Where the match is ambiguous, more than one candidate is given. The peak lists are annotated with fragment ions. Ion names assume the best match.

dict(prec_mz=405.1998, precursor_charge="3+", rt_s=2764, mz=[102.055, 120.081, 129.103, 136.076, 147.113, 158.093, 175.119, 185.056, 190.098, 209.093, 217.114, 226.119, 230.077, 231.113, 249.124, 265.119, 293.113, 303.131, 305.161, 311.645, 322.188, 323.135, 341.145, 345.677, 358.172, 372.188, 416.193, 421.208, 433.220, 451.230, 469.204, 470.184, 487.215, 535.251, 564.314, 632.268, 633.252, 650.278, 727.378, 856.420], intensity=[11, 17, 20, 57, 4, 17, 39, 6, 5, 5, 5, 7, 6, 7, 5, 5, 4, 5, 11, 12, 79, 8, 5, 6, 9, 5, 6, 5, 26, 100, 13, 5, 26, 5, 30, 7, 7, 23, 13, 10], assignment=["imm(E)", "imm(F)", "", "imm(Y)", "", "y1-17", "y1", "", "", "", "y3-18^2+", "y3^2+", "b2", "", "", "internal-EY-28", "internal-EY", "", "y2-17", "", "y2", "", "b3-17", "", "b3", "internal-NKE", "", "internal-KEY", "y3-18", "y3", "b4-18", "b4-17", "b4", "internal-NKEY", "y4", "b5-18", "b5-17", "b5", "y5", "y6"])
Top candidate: N(+0.98)NKEYLEFR [possible, 60%]; alternatively NN(+0.98)KEYLEFR [possible, 40%]
Measured neutral mass: 1212.578 Da

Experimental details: This one is from Homo sapiens. Sample details: material: bladder tissue; method: LC-MS/MS, Q Exactive HF. Peptides were generated by digestion with trypsin. Fragmentation type: HCD.